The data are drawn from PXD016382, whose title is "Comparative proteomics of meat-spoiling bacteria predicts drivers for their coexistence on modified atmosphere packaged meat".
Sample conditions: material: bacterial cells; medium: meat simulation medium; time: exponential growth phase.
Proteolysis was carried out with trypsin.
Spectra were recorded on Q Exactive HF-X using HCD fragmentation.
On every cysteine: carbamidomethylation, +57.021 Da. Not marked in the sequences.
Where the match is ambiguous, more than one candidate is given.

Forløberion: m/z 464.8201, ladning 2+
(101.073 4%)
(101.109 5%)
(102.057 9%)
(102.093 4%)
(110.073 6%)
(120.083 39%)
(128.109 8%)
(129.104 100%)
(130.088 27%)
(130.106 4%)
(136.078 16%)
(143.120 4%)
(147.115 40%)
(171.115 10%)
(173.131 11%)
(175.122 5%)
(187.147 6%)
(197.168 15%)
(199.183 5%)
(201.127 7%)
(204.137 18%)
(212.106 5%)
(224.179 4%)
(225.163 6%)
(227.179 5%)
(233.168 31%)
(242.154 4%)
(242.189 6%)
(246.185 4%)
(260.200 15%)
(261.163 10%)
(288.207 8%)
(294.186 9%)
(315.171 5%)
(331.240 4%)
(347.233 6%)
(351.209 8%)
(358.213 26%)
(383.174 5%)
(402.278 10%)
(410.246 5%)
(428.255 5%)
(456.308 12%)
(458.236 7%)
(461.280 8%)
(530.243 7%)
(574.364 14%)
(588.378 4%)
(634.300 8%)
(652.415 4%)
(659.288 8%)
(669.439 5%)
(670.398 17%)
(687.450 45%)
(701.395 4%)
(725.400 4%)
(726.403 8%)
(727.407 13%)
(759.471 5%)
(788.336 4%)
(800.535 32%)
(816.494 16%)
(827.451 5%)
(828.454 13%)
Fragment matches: 147.115: y1 +K, 260.200: y2 +L, 347.233: y3 +S, 461.280: y4 +N, 574.364: y5 +L, 687.450: y6 +L, 800.535: y7 +L, 242.189: b2 +KL, 669.439: b6, 129.104: y1-18, 130.088: y1-17, 224.179: b2-18, 225.163: b2-17, 652.415: b6-17, 101.109: a1, 456.308: parent-17^2, 315.171: int LNS, 428.255: int LLNS, 130.106: y1-18 isotope
Plausible peptides: {"KLLLNSLK": "99%"}
Molecular formula: C43H81N11O11 | Calculated monoisotopic mass: 927.6117 Da | Precursor mass error: +15.0 ppm | Explained intensity: 45% | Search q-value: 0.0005 | From protein: ATP-binding protein (MX635_10165, A0AAW8RF77) | Position in protein: 455-462 | Species: Carnobacterium divergens | Precursor neutral mass: 927.626 Da | Residues whose order the peaks leave open: none